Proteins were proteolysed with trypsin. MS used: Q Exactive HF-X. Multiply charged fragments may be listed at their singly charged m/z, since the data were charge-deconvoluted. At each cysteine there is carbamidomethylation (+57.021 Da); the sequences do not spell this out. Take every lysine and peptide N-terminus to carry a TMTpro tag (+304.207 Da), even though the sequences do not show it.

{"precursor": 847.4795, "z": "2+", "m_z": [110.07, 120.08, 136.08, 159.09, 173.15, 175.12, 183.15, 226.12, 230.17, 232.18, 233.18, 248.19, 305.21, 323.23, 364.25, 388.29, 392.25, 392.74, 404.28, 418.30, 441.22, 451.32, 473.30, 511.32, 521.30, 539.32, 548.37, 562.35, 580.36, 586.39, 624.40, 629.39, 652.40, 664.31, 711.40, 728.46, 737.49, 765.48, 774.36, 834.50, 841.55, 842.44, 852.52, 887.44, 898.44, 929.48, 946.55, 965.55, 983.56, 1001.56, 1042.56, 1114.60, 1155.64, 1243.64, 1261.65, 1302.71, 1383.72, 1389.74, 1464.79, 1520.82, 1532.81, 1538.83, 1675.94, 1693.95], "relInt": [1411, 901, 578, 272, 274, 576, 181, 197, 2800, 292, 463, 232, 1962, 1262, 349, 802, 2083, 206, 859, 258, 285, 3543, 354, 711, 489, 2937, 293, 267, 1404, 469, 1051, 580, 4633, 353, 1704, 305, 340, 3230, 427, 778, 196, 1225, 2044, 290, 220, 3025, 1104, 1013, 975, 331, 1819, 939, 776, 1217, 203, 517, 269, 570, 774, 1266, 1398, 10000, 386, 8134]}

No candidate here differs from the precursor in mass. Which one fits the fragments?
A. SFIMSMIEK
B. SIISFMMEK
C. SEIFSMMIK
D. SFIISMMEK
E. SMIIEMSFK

Option D: SFIISMMEK.

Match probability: 0.99
Fragment assignments: imm F (120.08); tag ion (305.21); a1+ (364.25); b1+ (392.25); y1+ (451.32); a2+ (511.32); b2-H2O+ (521.30); b2+ (539.32); y2-H2O+ (562.35); y2+ (580.36); a3+ (624.40); b3+ (652.40); y3+ (711.40); a4+ (737.49); b4+ (765.48); b5-H2O+ (834.50); y4+ (842.44); b5+ (852.52); y5+ (929.48); b6-H2O+ (965.55); b6+ (983.56); y6+ (1042.56); b7+ (1114.60); y7+ (1155.64); b8+ (1243.64); y8+ (1302.71); precursor+ (1693.95)